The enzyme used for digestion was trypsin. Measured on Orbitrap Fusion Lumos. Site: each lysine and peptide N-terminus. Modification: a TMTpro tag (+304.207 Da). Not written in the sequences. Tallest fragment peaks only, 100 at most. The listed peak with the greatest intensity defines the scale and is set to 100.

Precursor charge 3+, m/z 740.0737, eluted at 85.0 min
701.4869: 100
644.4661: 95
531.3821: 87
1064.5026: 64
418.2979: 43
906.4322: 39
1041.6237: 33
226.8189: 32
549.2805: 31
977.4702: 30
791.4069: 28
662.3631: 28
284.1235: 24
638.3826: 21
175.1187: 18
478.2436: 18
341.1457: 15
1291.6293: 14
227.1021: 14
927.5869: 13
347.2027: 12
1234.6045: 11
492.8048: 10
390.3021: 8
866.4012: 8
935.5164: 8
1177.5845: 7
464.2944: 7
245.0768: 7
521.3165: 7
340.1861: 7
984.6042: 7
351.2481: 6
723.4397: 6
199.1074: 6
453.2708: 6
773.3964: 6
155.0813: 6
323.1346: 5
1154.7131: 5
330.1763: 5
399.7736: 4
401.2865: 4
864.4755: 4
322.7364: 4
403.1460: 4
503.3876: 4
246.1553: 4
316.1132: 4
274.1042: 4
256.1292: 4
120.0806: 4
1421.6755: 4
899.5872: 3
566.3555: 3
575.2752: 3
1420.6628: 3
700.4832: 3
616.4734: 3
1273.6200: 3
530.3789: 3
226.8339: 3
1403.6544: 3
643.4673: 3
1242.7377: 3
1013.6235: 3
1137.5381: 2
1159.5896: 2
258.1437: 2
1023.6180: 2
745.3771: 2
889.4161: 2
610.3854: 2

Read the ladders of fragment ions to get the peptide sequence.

At charge 3+, a precursor m/z of 740.0737 gives a neutral mass of 2217.199 Da.

y series from the C-terminal end, starting value H2O + H+ (19.018):
y1 175.1187: +156.1009 = R
y2 246.1553: +71.0366 = A
y3 347.2027: +101.0474 = T
y4 478.2436: +131.0409 = M
y5 549.2805: +71.0369 = A
y6 662.3631: +113.0826 = L/I
y7 791.4069: +129.0438 = E
y8 906.4322: +115.0253 = D
y9 977.4702: +71.0380 = A
y10 1064.5026: +87.0324 = S
y11 1177.5845: +113.0819 = L/I
y12 1234.6045: +57.0200 = G
y13 1291.6293: +57.0248 = G
y14 1420.6628: +129.0335 = E
The gap from the last y ion to the whole peptide (MH+) is 797.54, which corresponds to a gap (residues unknown)

Reading from the N-terminal end, the b series starts at a proton (1.007):
b1 418.2979: +417.2906 = L/I with the terminal +304.21
b2 531.3821: +113.0842 = L/I
b3 644.4661: +113.0840 = L/I
b4 701.4869: +57.0208 = G
b6 927.5869: +226.1000 = perhaps E + P (order unknown)
b7 984.6042: +57.0173 = G
b8 1041.6237: +57.0195 = G
b9 1154.7131: +113.0894 = L/I

From b 701.4869, y 1420.6628 and the neutral mass: 97.06 = P

Spectrum assigned to LLIGPEGGLSADEIAMTAR (calc. 2217.200 Da). The masses do not tell L from I, so that choice is not read from the ladders.

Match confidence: 0.99
Annotation: 155.0813: int. GP | 175.1187: y1+ | 199.1074: int. PE-CO | 227.1021: int. PE | 245.0768: int. DE | 246.1553: y2+ | 258.1437: int. GLS | 274.1042: int. SAD | 284.1235: int. GPE | 316.1132: int. ADE | 330.1763: y3-NH3+ | 341.1457: int. GPEG | 347.2027: y3+ | 390.3021: a1+ | 403.1460: int. SADE | 418.2979: b1+ | 478.2436: y4+ | 503.3876: a2+ | 531.3821: b2+ | 549.2805: y5+ | 616.4734: a3+ | 644.4661: b3+ | 662.3631: y6+ | 701.4869: b4+ | 773.3964: y7-H2O+ | 791.4069: y7+ | 899.5872: a6+ | 906.4322: y8+ | 927.5869: b6+ | 977.4702: y9+ | 984.6042: b7+ | 1013.6235: a8+ | 1023.6180: b8-H2O+ | 1041.6237: b8+ | 1064.5026: y10+ | 1154.7131: b9+ | 1177.5845: y11+ | 1234.6045: y12+ | 1273.6200: y13-H2O+ | 1291.6293: y13+ | 1403.6544: y14-NH3+ | 1420.6628: y14+ | 1421.6755: y14+ 13C
Probably mixed in: IGYPEAFASLYQAEAER (3+, m/z 740.38): 575.2752: y5+ | 638.3826: b3+ | 864.4755: b5+ | 866.4012: y7+ | 935.5164: b6+